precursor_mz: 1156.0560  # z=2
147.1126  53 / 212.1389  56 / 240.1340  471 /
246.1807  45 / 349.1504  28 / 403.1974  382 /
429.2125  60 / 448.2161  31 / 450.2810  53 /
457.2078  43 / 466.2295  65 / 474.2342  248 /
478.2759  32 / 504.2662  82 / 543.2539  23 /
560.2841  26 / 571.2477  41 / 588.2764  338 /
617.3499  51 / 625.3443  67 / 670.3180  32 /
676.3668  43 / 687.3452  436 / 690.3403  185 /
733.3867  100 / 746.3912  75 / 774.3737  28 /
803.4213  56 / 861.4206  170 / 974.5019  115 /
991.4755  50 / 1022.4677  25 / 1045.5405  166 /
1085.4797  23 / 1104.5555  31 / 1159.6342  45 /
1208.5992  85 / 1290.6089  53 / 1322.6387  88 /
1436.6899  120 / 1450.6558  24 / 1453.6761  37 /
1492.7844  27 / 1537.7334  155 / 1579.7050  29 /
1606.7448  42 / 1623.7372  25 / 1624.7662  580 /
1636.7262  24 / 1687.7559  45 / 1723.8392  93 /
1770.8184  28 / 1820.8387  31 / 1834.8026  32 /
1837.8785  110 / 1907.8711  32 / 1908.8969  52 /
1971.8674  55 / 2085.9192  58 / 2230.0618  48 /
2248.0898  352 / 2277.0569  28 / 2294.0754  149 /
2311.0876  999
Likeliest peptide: (+26.02)-VNYANVSTNNYALDEIEEVK
P(correct): 80%
Marked peaks: y(1) (147.1126), y(2) (246.1807), y(4) (504.2662), y(5) (617.3499), y(6) (746.3912), y(7) (861.4206), y(8) (974.5019), y(9) (1045.5405), y(10) (1208.5992), y(11) (1322.6387), y(12) (1436.6899), y(13) (1537.7334), y(14) (1624.7662), y(15) (1723.8392), y(16) (1837.8785), b(2) (240.1340), b(3) (403.1974), b(4) (474.2342), b(5) (588.2764), b(6) (687.3452), b(7) (774.3737), y(14)-H2O (1606.7448), y(16)-NH3 (1820.8387), b(4)-NH3 (457.2078), b(5)-NH3 (571.2477), b(6)-NH3 (670.3180), a(2) (212.1389), a(5) (560.2841), NYA internal (349.1504), YANV internal (448.2161)

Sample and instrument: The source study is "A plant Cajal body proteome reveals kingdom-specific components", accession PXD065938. Organism(s): Nicotiana benthamiana. Conditions of this sample: material: leaf nuclear fractions and isolated Cajal bodies; extract: fluorescence-activated sorted nuclei and particles, crosslink reversed; method: label-free, Orbitrap Exploris 480, top20 HCD; pooled peak list. Cleavage enzyme: trypsin. Where isotope peaks gave a fragment's charge, it was converted to its singly charged m/z.